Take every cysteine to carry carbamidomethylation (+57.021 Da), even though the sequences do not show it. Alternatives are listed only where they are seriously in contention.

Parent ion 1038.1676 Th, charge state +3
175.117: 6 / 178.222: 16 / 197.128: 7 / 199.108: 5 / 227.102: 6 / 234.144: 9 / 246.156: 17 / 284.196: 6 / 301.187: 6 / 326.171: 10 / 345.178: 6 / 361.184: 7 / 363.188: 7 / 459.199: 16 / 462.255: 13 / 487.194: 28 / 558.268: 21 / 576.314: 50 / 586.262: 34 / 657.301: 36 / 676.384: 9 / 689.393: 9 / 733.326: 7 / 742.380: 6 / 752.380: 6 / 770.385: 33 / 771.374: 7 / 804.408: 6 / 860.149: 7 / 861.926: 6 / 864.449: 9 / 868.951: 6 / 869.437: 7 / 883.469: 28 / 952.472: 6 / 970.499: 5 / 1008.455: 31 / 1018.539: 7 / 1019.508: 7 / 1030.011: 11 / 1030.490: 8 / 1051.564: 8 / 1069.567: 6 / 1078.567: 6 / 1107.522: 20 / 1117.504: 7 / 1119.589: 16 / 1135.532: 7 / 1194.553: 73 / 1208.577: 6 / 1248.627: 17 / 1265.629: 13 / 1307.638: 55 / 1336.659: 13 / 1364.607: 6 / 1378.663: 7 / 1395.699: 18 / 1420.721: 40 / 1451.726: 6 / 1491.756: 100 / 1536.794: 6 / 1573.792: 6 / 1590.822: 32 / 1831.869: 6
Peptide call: LTEPSYLEDSPEENLFETNDLTIVESK (prob. 90%)
Formula: C136H210N30O53; Error: +4.8 ppm; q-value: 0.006; Protein match: Rho GTPase-activating protein 11A (ARHGAP11A, Q6P4F7); Position in protein: 629-655; Taxon: Homo sapiens; Observed mass: 3111.481 Da; Stretches of unproven order: L1-L7, E8-L15, N19-L21, T22-I23, S26-K27
Labelled peaks: b2-H2O = 197.128 | y2 = 234.144 | b3-H2O = 326.171 | y3-H2O = 345.178 | y3 = 363.188 | y4 = 462.255 | y6 = 676.384 | b7 = 804.408 | y9 = 1018.539 | b10-H2O = 1117.504 | y10 = 1119.589 | y11 = 1248.627 | y12-NH3 = 1378.663 | y12 = 1395.699 | y13-NH3 = 1491.756

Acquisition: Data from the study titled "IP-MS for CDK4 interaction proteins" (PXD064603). Organism of origin: Homo sapiens. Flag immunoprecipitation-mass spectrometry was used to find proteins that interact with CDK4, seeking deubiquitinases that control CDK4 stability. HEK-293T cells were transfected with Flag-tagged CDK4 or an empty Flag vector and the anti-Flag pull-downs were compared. Conditions of this sample: strain: HEK-293T; material: cells; genotype: Flag-CDK4 overexpression; treatment: anti-Flag immunoprecipitation; time: 48 h after transfection; extract: Flag M2-agarose pull-down, SDS-PAGE. Protease used: trypsin. Fragmentation by HCD; spectra measured on Orbitrap Fusion Lumos.